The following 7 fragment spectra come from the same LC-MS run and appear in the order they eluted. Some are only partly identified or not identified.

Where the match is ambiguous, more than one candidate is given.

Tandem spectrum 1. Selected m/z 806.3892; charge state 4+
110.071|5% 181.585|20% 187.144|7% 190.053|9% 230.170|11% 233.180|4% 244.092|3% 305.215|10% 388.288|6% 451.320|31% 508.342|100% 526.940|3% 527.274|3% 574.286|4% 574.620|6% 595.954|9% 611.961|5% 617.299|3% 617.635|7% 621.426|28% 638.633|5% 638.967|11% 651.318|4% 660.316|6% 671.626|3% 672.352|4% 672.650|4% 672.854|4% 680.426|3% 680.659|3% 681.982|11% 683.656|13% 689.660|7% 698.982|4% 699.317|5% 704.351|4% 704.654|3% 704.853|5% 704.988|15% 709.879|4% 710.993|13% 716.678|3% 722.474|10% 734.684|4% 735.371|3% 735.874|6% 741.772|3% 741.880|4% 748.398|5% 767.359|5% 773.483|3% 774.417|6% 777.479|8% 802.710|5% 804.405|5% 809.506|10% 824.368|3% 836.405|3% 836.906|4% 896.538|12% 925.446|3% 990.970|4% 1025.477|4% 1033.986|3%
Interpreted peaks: 451.320 = y1+ +K[TMTpro]; 508.342 = y2+ +G; 621.426 = y3+ +L; 722.474 = y4+ +T; 809.506 = y5+ +S; 896.538 = y6+ +S; 836.405 = y12++; 190.053 = b1+ +[Acetyl]-M[Oxidation]; 704.351 = b9++; 824.368 = b7-CH4SO+; 244.092 = int EN; 110.071 = immonium H; 305.215 = cleaved tag; 704.853 = b9++ isotope; 836.906 = y12++ isotope
Sequences that fit:
* [Acetyl]-M[Oxidation]QGNRENSK[TMTpro]GSHNEES[Phospho]VSSTLGK[TMTpro]: 0.50
* [Acetyl]-M[Oxidation]QGNRENSK[TMTpro]GS[Phospho]HNEESVSSTLGK[TMTpro]: 0.30
The site of the modification is ambiguous.

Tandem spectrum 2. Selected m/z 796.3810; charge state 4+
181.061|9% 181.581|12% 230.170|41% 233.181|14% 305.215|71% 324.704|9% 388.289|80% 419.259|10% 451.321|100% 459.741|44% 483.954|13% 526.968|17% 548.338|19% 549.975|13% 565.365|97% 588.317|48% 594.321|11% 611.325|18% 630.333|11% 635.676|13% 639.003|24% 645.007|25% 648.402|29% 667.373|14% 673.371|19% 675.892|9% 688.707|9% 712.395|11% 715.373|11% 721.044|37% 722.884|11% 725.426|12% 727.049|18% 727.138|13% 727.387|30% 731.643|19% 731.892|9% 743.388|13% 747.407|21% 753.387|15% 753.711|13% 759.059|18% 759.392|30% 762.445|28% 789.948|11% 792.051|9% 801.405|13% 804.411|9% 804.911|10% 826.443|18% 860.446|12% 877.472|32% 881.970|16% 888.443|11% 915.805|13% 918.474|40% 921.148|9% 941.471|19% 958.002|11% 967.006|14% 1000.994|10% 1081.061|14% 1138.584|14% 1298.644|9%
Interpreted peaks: 451.321 = y1+ +K[TMTpro]; 565.365 = y2+ +N; 712.395 = y3+ +M[Oxidation]; 826.443 = y4+ +N; 941.471 = y5+ +D; 419.259 = b1+ +[TMTpro]-N; 918.474 = b5+; 459.741 = b5++; 675.892 = b6++ +K[TMTpro]; 725.426 = b7++ +V; 483.954 = b7+++; 789.948 = b8++ +E; 526.968 = b8+++; 548.338 = y2-NH3+; 648.402 = y3-CH4SO+; 762.445 = y4-CH4SO+; 877.472 = y5-CH4SO+; 1138.584 = y7-NH3+; 667.373 = b6-NH3++; 881.970 = b10-H3PO4++; 305.215 = cleaved tag
Sequences that fit:
* [TMTpro]-NNRNDK[TMTpro]VES[Phospho]DS[Phospho]TIDNM[Oxidation]NK[TMTpro]: 0.65
* [TMTpro]-NNRNDK[TMTpro]VES[Phospho]DST[Phospho]IDNM[Oxidation]NK[TMTpro]: 0.30
The site of the modification is ambiguous.

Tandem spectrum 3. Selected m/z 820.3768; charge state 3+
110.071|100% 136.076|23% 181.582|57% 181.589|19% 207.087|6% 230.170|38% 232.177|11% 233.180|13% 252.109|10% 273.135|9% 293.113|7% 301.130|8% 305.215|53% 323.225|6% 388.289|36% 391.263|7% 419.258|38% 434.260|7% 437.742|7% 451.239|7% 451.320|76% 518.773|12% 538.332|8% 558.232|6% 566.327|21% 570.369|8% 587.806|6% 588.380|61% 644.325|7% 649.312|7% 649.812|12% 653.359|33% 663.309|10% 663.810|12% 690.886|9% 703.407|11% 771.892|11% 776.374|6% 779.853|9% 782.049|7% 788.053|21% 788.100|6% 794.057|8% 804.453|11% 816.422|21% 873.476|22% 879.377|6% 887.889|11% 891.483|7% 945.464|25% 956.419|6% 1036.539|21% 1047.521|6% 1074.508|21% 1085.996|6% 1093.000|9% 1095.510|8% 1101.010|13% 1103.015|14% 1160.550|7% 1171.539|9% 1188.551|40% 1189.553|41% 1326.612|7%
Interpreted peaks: 451.320 = y1+ +K[TMTpro]; 588.380 = y2+ +H; 703.407 = y3+ +D; 804.453 = y4+ +T; 419.258 = b1+ +[TMTpro]-N; 566.327 = b2+ +F; 653.359 = b3+ +S; 816.422 = b4+ +Y; 945.464 = b5+ +E; 1074.508 = b6+ +E; 1188.551 = b7+ +N; 663.309 = b8++ +H; 570.369 = y2-H2O+; 873.476 = y5-H3PO4+; 1036.539 = y6-H3PO4+; 518.773 = y6-H3PO4++; 644.325 = y8-H3PO4++; 391.263 = a1+; 538.332 = a2+; 1160.550 = a7+; 252.109 = int NH; 273.135 = int HY-CO; 293.113 = int YE; 301.130 = int HY; 110.071 = immonium H; 136.076 = immonium Y; 305.215 = cleaved tag; 663.810 = b8++ isotope; 1189.553 = b7+ isotope
Sequences that fit:
* [TMTpro]-NFSYEENHYS[Phospho]TDHK[TMTpro]: 0.95
* [TMTpro]-NFSYEENHYST[Phospho]DHK[TMTpro]: 0.05
The site of the modification is ambiguous.
Protein: U1 small nuclear ribonucleoprotein C (PF08_0084, Q8IAW3)

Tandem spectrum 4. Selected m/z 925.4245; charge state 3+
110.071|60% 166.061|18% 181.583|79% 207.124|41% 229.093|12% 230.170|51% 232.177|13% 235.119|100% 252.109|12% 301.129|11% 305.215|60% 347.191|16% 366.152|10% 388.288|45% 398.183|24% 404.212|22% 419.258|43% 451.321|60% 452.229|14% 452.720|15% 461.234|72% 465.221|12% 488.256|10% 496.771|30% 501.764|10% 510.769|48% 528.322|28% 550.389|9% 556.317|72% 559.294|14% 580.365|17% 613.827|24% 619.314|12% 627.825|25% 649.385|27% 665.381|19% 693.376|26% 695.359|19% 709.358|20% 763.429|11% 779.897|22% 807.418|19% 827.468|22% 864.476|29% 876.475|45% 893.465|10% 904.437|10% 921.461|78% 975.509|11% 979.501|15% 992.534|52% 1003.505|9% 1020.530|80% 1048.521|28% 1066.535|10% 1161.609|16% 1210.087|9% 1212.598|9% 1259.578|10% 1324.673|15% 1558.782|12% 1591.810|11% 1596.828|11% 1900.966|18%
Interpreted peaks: 451.321 = y1+ +K[TMTpro]; 580.365 = y2+ +E; 419.258 = b1+ +[TMTpro]-N; 556.317 = b2+ +H; 693.376 = b3+ +H; 347.191 = b3++; 807.418 = b4+ +N; 404.212 = b4++; 921.461 = b5+ +N; 461.234 = b5++; 1020.530 = b6+ +V; 510.769 = b6++; 559.294 = b7++ +P; 627.825 = b8++ +H; 709.358 = b9++ +Y; 649.385 = y3-H3PO4+; 763.429 = y4-H3PO4+; 864.476 = y5-H3PO4+; 979.501 = y6-H3PO4+; 1259.578 = y8-H3PO4+; 904.437 = b5-NH3+; 452.229 = b5-H2O++; 452.720 = b5-NH3++; 1003.505 = b6-NH3+; 501.764 = b6-H2O++; 619.314 = b8-NH3++; 528.322 = a2+; 665.381 = a3+; 893.465 = a5+; 992.534 = a6+; 207.124 = int PH-CO; 229.093 = int NN; 235.119 = int PH; 252.109 = int HN; 301.129 = int HY; 366.152 = int HNN; 398.183 = int PHY; 465.221 = int HNNV; 110.071 = immonium H; 305.215 = cleaved tag
Sequences that fit:
* [TMTpro]-NHHNNVPHYIS[Phospho]DTNS[Phospho]EK[TMTpro]: 0.95
Protein: Uncharacterized protein (PF3D7_1227600, Q8I5E2)

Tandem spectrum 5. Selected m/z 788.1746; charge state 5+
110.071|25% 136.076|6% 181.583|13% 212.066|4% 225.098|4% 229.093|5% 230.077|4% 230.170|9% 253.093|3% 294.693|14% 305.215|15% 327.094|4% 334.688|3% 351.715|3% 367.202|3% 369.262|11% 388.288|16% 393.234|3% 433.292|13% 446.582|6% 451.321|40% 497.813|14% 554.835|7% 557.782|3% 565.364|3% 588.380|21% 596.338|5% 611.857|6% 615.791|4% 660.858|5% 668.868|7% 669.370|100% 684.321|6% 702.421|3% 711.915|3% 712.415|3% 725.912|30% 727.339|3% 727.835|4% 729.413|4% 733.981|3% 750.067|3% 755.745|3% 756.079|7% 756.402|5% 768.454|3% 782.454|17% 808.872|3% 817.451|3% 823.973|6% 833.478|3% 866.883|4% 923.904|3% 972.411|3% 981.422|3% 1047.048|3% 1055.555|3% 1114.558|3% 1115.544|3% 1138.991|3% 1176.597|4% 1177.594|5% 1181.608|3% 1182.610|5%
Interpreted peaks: 451.321 = y1+ +K[TMTpro]; 588.380 = y2+ +H; 294.693 = y2++; 702.421 = y3+ +N; 351.715 = y3++; 817.451 = y4+ +D; 369.262 = b1++ +[TMTpro]-K[TMTpro]; 433.292 = b2++ +Q; 497.813 = b3++ +E; 554.835 = b4++ +N; 611.857 = b5++ +N; 669.370 = b6++ +D; 725.912 = b7++ +I; 782.454 = b8++ +L; 1114.558 = y7-H3PO4+; 557.782 = y7-H3PO4++; 727.339 = y10-H3PO4++; 808.872 = y11-H3PO4++; 660.858 = b6-NH3++; 823.973 = b9-H2O++; 225.098 = int SH; 229.093 = int NN; 230.077 = int ND; 253.093 = int HD; 110.071 = immonium H; 136.076 = immonium Y; 305.215 = cleaved tag; 727.835 = y10-H3PO4++ isotope
Sequences that fit:
* [TMTpro]-K[TMTpro]QENNDILTTNNNDYSHDNS[Phospho]NDNHK[TMTpro]: 0.70
* [TMTpro]-K[TMTpro]QENNDILTTNNNDYS[Phospho]HDNSNDNHK[TMTpro]: 0.25
The site of the modification is ambiguous.
Protein: Phosphoglycerate mutase (PF3D7_1409600, Q8ILZ9)

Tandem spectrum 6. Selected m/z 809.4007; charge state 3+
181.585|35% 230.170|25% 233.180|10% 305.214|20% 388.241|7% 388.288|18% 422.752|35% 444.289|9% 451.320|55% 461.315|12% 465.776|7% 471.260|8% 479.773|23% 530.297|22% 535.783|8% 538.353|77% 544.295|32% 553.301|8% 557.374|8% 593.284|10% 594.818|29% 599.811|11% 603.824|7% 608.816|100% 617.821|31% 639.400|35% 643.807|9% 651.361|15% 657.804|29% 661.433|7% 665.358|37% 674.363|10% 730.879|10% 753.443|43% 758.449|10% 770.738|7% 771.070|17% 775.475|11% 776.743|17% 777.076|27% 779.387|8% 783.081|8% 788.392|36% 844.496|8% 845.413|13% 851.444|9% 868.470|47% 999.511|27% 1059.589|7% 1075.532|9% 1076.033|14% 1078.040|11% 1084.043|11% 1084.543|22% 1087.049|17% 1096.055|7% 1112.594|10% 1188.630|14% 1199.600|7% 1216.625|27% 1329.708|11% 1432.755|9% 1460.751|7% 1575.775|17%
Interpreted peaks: 451.320 = y1+ +K[TMTpro]; 538.353 = y2+ +S; 639.400 = y3+ +T; 753.443 = y4+ +N; 868.470 = y5+ +D; 999.511 = y6+ +M; 1112.594 = y7+ +L; 461.315 = b1+ +[TMTpro]-R; 661.433 = b3+ +LS; 775.475 = b4+ +N; 388.241 = b4++; 593.284 = b7++ +S[Phospho]NE; 657.804 = b8++ +E; 851.444 = y5-NH3+; 557.374 = b2-NH3+; 758.449 = b4-NH3+; 844.496 = b5-H3PO4+; 422.752 = b5-H3PO4++; 479.773 = b6-H3PO4++; 544.295 = b7-H3PO4++; 1216.625 = b8-H3PO4+; 608.816 = b8-H3PO4++; 1329.708 = b9-H3PO4+; 665.358 = b9-H3PO4++; 1460.751 = b10-H3PO4+; 730.879 = b10-H3PO4++; 1575.775 = b11-H3PO4+; 788.392 = b11-H3PO4++; 845.413 = b12-H3PO4++; 776.743 = precursor-H3PO4+++; 305.214 = cleaved tag; 777.076 = precursor-H3PO4+++ isotope
Sequences that fit:
* [TMTpro]-RLSNS[Phospho]NEELMDNTSK[TMTpro]: 0.99
Protein: WD repeat-containing protein, putative (PF3D7_1004200, Q8IJZ5)

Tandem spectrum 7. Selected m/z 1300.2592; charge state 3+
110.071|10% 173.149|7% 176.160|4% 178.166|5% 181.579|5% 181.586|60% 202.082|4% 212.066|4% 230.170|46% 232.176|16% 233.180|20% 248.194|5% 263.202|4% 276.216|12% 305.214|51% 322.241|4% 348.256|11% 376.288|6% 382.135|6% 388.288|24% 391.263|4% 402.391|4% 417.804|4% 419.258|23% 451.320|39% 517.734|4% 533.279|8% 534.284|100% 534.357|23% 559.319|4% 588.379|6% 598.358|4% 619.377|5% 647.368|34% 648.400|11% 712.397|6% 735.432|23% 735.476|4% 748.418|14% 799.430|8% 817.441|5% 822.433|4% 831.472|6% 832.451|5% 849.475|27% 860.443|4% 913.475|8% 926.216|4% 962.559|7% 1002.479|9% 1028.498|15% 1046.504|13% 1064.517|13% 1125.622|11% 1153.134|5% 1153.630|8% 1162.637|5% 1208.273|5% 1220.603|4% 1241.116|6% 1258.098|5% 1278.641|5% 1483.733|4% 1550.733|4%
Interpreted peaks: 451.320 = y1+ +K[TMTpro]; 598.358 = y2+ +M[Oxidation]; 712.397 = y3+ +N; 799.430 = y4+ +S; 913.475 = y5+ +N; 419.258 = b1+ +[TMTpro]-N; 534.284 = b2+ +D; 647.368 = b3+ +I; 748.418 = b4+ +T; 1064.517 = b7+ +SND; 534.357 = y2-CH4SO+; 648.400 = y3-CH4SO+; 735.432 = y4-CH4SO+; 849.475 = y5-CH4SO+; 962.559 = y6-CH4SO+; 817.441 = b5-H2O+; 1046.504 = b7-H2O+; 391.263 = a1+; 619.377 = a3+; 110.071 = immonium H; 305.214 = cleaved tag
Sequences that fit:
* [TMTpro]-NDITSNDIHS[Phospho]QK[TMTpro]DDNEDY[Phospho]INSNM[Oxidation]K[TMTpro]: 0.45
* [TMTpro]-NDITS[Phospho]NDIHSQK[TMTpro]DDNEDY[Phospho]INSNM[Oxidation]K[TMTpro]: 0.25
* [TMTpro]-NDITS[Phospho]NDIHS[Phospho]QK[TMTpro]DDNEDYINSNM[Oxidation]K[TMTpro]: 0.20
The site of the modification is ambiguous.
Protein: MCL1 domain-containing protein, putative (PF3D7_1305000, Q8IER6)

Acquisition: The biological source of the sample is Plasmodium falciparum 3D7. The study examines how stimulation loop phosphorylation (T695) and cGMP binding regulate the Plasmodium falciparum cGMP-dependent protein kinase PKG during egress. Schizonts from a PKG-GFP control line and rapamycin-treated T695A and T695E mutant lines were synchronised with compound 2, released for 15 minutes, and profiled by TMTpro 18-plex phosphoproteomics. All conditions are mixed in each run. Sample conditions: strain: 3D7; material: schizonts; treatment: compound 2 for 2 h then washout for 15 min; extract: phosphopeptides (SMOAC TiO2 and Fe-NTA), high pH reversed-phase fraction; tmt mix: PKG-GFP control, pkg T695A and pkg T695E lines (rapamycin treated), 3 biological x 2 technical replicates; fraction: 4. Digestion of the proteins employed trypsin. Instrument: Orbitrap Eclipse; fragmentation: HCD.